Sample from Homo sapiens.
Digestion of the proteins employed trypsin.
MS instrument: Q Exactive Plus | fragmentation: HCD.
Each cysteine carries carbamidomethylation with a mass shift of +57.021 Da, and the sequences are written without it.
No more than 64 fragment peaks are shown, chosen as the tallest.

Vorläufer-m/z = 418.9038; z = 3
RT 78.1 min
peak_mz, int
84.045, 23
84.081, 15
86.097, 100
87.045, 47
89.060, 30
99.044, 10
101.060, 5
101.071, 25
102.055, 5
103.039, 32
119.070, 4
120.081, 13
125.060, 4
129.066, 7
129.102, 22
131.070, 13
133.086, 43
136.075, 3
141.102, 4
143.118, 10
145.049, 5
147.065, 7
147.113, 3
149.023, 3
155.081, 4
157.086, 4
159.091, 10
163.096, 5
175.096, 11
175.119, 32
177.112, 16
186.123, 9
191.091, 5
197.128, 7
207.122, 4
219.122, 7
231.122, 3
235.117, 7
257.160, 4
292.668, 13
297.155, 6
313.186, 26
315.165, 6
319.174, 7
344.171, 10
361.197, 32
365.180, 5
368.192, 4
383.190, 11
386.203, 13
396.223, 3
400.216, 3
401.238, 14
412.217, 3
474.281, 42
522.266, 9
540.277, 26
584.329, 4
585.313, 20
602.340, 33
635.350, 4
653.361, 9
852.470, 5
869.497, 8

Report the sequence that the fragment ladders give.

For precursor m/z 418.9038 and charge 3+: neutral mass 1253.690 Da.

Here is the y series, read from the C-terminus and starting from water plus a proton (19.018):
y1 175.119: +156.101 = R
y2 361.197: +186.078 = W
y3 474.281: +113.084 = L/I
y4 602.340: +128.059 = Q
y(n) 869.497: +267.157 = residues left unassigned
The whole peptide (MH+) lies 385.20 above the last y ion, matching residues left unassigned

For the b series, read from the N-terminus and start from a proton (1.007):
b(n) 129.066: +128.059 = a gap, perhaps Q, or A + G
b(n) 257.160: +128.094 = K
b(n) 386.203: +129.043 = E
b(n) 540.277: +154.074 = a gap, perhaps G + P
b(n) 653.361: +113.084 = L/I

From these steps alone: (128.059 Da)KE(154.074 Da)LQLWR. L stands for leucine or isoleucine, which have the same mass.

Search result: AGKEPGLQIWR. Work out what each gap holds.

Gap 128.059 -> AG (128.059)
Gap 154.074 -> PG (154.074)
The peptide's calculated mass is 1253.688 Da.

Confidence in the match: confident
Annotation: 86.10: immonium L/I; 474.28: y3; 602.34: y4; 175.12: y1; 361.20: y2; 540.28: b6; 101.07: a2; 84.05: immonium E-18; 585.31: y4-17; 84.08: immonium K-17; 386.20: b4; 120.08: b3-18^2+; 159.09: immonium W; 344.17: y2-17; 186.12: int. GK; 522.27: b6-18; 653.36: b7; 869.50: y7; 129.07: b2; 297.16: int. GKE-18; 315.17: int. GKE; 102.06: immonium E; 852.47: y7-17; 368.19: b4-18; 257.16: b3; 155.08: int. PG; 635.35: b7-18; 584.33: y4-18; 396.22: int. PGLQ; 412.22: int. GKEP